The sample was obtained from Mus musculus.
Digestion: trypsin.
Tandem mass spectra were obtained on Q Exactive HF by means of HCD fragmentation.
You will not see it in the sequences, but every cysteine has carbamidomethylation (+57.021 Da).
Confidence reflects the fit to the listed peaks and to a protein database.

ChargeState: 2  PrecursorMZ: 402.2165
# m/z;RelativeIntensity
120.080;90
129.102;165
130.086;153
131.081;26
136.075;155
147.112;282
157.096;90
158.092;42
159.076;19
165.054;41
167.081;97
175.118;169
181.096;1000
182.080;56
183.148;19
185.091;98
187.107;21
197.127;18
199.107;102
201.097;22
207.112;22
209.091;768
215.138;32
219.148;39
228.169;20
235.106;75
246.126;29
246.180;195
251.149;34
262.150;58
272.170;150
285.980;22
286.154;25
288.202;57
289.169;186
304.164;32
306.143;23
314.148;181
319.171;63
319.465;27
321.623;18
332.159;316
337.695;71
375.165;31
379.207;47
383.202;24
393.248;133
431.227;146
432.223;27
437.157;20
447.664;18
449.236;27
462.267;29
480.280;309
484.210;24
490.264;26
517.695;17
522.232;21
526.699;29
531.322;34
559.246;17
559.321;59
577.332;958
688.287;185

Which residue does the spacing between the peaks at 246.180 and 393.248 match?
A residue mass of 147.068, that of phenylalanine (F), matches the observed gap of 147.068.

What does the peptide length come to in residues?
Number of residues: 7.

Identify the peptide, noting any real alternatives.
EPPSFVK (confidence 0.99)

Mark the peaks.
m/z 120.080: Imm-F
m/z 129.102: y1-H2O
m/z 130.086: y1-NH3
m/z 147.112: y1
m/z 157.096: internal PS-CO
m/z 167.081: internal PS-H2O
m/z 185.091: internal PS
m/z 199.107: a2
m/z 207.112: internal SF-CO
m/z 209.091: b2-H2O
m/z 228.169: y2-H2O
m/z 235.106: internal SF
m/z 246.180: y2
m/z 289.169: y5++
m/z 306.143: b3-H2O
m/z 314.148: internal PSF-H2O
m/z 332.159: internal PSF
m/z 337.695: y6++
m/z 393.248: y3
m/z 431.227: internal PSFV
m/z 462.267: y4-H2O
m/z 480.280: y4
m/z 559.321: y5-H2O
m/z 577.332: y5

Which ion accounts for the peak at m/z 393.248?
The identity of the m/z 393.248 peak is y3: the last 3 residues (FVK), charge 1+.

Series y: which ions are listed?
y1, y2, y3, y4, y5 and y6.

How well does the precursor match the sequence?
Calculation gives m/z 402.2185, hence an error of -5.0 ppm.

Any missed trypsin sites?
No missed cleavages.